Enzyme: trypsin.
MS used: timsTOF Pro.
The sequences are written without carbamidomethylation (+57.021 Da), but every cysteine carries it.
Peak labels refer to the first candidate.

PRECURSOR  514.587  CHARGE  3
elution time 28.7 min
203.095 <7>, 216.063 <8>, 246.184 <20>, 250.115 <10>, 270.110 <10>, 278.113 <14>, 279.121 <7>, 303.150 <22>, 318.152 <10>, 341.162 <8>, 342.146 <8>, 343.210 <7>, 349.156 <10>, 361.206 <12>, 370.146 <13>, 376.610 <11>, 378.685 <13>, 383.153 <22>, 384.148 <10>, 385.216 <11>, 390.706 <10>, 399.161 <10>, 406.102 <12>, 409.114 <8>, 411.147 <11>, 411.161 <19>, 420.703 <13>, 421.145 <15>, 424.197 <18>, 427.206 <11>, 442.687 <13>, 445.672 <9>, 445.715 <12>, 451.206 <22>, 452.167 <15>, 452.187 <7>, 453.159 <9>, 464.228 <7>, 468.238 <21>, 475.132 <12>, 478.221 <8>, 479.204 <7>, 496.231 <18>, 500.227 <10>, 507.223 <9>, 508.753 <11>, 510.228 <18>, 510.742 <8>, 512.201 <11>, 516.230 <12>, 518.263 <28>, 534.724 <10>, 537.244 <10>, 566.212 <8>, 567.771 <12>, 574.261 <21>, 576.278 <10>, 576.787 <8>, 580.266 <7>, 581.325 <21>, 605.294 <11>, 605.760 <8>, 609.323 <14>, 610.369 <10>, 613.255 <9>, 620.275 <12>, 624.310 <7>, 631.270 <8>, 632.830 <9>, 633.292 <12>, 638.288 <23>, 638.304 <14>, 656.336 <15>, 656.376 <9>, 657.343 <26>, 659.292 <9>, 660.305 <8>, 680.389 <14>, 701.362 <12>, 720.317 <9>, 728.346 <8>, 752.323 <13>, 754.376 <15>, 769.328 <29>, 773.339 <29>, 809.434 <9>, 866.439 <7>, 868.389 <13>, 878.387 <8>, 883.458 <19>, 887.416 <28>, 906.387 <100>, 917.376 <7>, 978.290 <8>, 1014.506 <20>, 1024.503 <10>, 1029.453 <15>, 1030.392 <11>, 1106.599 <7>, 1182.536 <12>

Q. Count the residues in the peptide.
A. The peptide is 13 residues long.

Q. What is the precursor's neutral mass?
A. 1540.739 Da, found by subtracting 1.00728 from the m/z and multiplying the difference by 3.

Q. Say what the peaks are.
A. y_2 +VK at 246.184, y_3 +D at 361.206, y_6 +HSA at 656.336, y_7(2+) +I at 385.216, y_8 +N at 883.458, y_9 +M at 1014.506, y_10(2+) +H at 576.278, y_11(2+) +I at 632.830, b_2 +NY at 278.113, b_5 +IHM at 659.292, b_6 +N at 773.339, y_8-NH3 at 866.439, y_10-NH3(2+) at 567.771, y_11-NH3(2+) at 624.310, a_2 at 250.115

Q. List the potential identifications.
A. NYIHMNIHSADVK
How sure: 0.99
Close rivals: none found

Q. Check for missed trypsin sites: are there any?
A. Missed sites: 0.

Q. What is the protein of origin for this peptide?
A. LOW QUALITY PROTEIN: complement C3 (LOC106586139, A0A1S3PMF1, Salmo salar), residues 451 to 463 (other genes whose proteins hold it: 1).

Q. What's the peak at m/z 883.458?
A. The peak at m/z 883.458 belongs to y_8, i.e. the last 8 residues (NIHSADVK), charge 1+.

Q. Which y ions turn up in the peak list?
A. y2, y3, y6, y7, y8, y9, y10 and y11.